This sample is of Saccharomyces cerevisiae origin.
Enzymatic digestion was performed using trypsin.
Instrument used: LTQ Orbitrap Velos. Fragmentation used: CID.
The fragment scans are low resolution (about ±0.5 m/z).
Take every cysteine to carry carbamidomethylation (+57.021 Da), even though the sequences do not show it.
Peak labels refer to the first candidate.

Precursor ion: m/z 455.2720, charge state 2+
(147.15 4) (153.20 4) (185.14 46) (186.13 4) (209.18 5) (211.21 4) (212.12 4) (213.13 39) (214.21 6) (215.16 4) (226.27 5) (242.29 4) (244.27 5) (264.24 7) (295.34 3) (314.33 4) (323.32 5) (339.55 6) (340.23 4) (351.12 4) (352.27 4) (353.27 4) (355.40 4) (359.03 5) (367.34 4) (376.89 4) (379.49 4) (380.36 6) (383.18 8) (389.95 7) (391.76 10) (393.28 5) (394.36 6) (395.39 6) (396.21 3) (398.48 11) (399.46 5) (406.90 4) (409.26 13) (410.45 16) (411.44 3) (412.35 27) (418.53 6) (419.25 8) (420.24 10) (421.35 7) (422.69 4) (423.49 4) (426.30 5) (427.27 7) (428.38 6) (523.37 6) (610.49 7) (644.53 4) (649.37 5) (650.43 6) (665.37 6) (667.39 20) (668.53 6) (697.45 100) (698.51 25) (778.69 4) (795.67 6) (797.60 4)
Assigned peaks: 153.20 y1+ | 410.45 y3+ | 523.37 y4+ | 610.49 y5+ | 697.45 y6+ | 213.13 b2+ | 264.24 y2-NH3+ | 393.28 y3-NH3+ | 185.14 a2+ | 411.44 y3+ M+1 | 698.51 y6+ M+1
Best hit: IVSSIEQK[+6.0201]
Reliability: 99%
Modifications: a heavy SILAC label on K8; Elemental formula: C33[13C]6H70N10O14; Theoretical neutral mass: 908.5274 Da; Intensity explained: 44%; Order not fixed by the main ion series: I1-V2, E6-Q7